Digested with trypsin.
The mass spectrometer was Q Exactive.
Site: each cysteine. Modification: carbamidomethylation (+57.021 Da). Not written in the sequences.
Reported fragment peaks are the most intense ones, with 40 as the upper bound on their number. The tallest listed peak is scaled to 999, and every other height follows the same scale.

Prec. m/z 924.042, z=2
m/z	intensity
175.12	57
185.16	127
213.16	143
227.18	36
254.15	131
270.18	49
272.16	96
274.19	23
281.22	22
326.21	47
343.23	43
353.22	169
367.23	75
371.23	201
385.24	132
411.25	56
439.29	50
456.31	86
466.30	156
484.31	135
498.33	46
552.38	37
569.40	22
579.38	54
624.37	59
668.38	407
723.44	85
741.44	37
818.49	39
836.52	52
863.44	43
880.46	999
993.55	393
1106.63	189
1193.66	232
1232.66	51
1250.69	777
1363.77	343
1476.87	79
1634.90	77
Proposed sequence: none found